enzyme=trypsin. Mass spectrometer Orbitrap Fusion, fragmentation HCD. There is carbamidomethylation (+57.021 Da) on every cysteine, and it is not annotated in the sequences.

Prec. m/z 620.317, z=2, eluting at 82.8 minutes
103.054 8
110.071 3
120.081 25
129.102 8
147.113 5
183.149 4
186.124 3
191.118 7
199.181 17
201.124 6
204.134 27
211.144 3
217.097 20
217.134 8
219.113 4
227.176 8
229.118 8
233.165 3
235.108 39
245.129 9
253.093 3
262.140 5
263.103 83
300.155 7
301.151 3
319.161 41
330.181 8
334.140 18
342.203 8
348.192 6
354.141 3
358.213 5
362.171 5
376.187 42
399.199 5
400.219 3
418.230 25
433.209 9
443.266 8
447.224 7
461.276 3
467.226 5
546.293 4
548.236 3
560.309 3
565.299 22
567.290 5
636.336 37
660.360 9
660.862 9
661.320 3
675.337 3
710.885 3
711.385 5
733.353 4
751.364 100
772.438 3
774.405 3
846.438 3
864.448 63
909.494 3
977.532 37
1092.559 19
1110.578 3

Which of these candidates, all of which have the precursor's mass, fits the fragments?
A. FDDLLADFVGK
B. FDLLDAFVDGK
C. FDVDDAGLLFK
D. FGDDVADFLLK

Choose B, FDLLDAFVDGK. Tally of matched b and y ions: 8 for A, 13 for B, 5 for C and 2 for D.

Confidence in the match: 0.99
Peak labels:
- y7, 751.36
- b2, 263.10
- y8, 864.45
- b3, 376.19
- y3, 319.16
- a2, 235.11
- y6, 636.34
- y9, 977.53
- y2, 204.13
- F immonium, 120.08
- y4, 418.23
- y5, 565.30
- y10, 1092.56
- int. DAF, 334.14
- int. LL-CO, 199.18
- int. DAFV, 433.21
- int. DLL, 342.20
- int. LL, 227.18
- int. DL, 229.12
- y1-H2O, 129.10
- int. LDAF, 447.22
- int. AF-CO, 191.12
- int. LDA, 300.16
- int. DL-CO, 201.12
- a3, 348.19
- y1, 147.11
- int. FVD, 362.17
- y7-H2O, 733.35
- int. AF, 219.11
- y3-H2O, 301.15
- b6, 675.34
- y2-H2O, 186.12
- y8-H2O, 846.44
- y4-H2O, 400.22